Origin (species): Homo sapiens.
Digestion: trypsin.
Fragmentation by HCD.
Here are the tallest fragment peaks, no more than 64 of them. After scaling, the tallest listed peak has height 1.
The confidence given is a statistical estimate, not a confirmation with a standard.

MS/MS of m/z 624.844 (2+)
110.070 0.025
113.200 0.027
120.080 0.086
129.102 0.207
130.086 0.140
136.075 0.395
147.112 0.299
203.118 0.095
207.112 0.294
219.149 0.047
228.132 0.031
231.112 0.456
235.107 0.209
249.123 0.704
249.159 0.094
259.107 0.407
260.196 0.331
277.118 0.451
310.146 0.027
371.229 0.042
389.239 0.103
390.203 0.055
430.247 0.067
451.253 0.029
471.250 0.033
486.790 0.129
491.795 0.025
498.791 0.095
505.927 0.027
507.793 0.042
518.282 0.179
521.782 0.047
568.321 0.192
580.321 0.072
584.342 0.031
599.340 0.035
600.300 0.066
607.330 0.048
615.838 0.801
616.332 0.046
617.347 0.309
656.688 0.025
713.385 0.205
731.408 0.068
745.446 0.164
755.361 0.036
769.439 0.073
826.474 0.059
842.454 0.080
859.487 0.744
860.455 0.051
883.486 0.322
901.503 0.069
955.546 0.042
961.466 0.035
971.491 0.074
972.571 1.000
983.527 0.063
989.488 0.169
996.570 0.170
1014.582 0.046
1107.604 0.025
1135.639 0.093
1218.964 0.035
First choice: [Acetyl]-AYINKVEELK
Chance of being right: 99%
Other contenders: nothing close
Precursor neutral mass: 1247.673 Da
Labelled peaks:
m/z 147.112: y1
m/z 260.196: y2
m/z 389.239: y3
m/z 518.282: y4
m/z 617.347: y5
m/z 745.446: y6
m/z 859.487: y7
m/z 430.247: y7++
m/z 972.571: y8
m/z 486.790: y8++
m/z 1135.639: y9
m/z 568.321: y9++
m/z 277.118: b2
m/z 390.203: b3
m/z 731.408: b6
m/z 860.455: b7
m/z 989.488: b8
m/z 129.102: y1-H2O
m/z 130.086: y1-NH3
m/z 371.229: y3-H2O
m/z 599.340: y5-H2O
m/z 955.546: y8-NH3
m/z 259.107: b2-H2O
m/z 971.491: b8-H2O
m/z 249.123: a2
m/z 615.838: precursor-H2O++
m/z 616.332: precursor-NH3++
m/z 228.132: int(IN)
m/z 136.075: immonium Y